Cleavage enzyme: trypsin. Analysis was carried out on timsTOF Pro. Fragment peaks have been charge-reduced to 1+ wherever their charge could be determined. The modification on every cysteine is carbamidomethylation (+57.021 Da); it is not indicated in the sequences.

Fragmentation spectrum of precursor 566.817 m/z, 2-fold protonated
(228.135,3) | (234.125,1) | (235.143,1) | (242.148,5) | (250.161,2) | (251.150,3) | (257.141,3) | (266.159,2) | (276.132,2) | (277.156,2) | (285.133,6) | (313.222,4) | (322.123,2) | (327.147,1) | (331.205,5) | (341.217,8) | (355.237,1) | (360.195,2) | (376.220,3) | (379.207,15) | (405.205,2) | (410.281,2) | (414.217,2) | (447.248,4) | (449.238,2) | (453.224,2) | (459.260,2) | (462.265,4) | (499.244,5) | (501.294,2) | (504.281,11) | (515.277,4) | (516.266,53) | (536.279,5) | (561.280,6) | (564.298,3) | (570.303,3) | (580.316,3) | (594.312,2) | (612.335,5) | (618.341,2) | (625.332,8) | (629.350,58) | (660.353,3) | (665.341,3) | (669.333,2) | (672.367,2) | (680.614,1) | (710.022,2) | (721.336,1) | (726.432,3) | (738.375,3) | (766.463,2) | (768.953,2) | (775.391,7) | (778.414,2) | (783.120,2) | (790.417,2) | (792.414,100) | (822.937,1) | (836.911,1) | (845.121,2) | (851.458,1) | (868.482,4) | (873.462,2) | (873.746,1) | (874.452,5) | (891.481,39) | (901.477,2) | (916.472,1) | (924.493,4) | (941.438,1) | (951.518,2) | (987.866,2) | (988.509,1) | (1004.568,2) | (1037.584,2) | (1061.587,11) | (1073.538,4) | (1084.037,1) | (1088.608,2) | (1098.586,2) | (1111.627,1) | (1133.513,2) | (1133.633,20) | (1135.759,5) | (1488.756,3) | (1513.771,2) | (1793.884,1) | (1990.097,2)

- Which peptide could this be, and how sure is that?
  AGLVYLHFGR, 0.99

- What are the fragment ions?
  - 792.414: y6
- 629.350: y5
- 516.266: y4
- 891.481: y7
- 379.207: y3
- 1061.587: y9
- 504.281: b5
- 341.217: b4
- 775.391: y6-NH3
- 561.280: internal-YLHF
- 285.133: internal-HF
- 242.148: b3
- 499.244: y4-NH3
- 874.452: y7-NH3
- 313.222: a4
- 376.220: internal-LVY
- 251.150: internal-LH
- 257.141: internal-HF-CO
- 1004.568: y8
- 277.156: internal-YL